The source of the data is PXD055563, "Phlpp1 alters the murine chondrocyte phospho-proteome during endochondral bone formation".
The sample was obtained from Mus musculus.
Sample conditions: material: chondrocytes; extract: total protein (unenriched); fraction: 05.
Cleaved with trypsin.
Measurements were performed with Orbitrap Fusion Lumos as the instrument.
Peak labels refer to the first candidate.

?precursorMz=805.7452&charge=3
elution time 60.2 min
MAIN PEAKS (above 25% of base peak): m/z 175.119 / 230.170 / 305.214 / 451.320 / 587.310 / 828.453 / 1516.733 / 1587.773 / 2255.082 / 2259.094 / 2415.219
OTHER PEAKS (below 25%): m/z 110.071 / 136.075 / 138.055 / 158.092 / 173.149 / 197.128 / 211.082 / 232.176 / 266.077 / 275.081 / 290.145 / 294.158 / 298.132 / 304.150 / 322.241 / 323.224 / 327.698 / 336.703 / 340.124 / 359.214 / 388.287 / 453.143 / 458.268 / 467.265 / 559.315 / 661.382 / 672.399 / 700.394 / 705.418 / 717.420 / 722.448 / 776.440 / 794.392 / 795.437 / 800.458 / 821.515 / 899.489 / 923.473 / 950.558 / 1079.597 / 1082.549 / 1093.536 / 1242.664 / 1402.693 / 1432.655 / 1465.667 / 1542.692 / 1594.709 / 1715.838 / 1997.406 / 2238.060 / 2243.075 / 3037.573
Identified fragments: {"175.119": "y1 +R", "290.145": "y2 +D", "722.448": "y3 +K[+304.2071]", "821.515": "y4 +V", "950.558": "y5 +E", "1079.597": "y6 +E", "1242.664": "y7 +Y", "1402.693": "y8 +C[+57.0215]", "1516.733": "y9 +N", "1587.773": "y10 +A", "794.392": "y10^2", "1715.838": "y11 +Q", "458.268": "b1 +[+304.2071]-H[+15.9949]", "587.310": "b2 +E", "294.158": "b2^2", "700.394": "b3 +L", "828.453": "b4 +Q", "899.489": "b5 +A", "1465.667": "b9", "1594.709": "b10 +E", "158.092": "y1-NH3", "705.418": "y3-NH3", "467.265": "y5-NH3^2", "559.315": "a2", "672.399": "a3", "800.458": "a4", "2415.219": "prec", "275.081": "NC[+57.0215] internal", "453.143": "C[+57.0215]YE internal", "110.071": "imm(H)", "136.075": "imm(Y)", "305.214": "tag ion"}
Sequences that fit:
1. [+304.2071]-H[+15.9949]ELQANC[+57.0215]YEEVK[+304.2071]DR - good
Monoisotopic mass: 2414.2146 Da
Error: -0.3 ppm
Matched intensity: 56%
Cleavages seen: 13 of 13
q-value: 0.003
Protein match: Cofilin-1 (Cfl1, P18760)
Position in protein: 133-146
Measured neutral mass: 2414.214 Da
Stretches of unproven order: none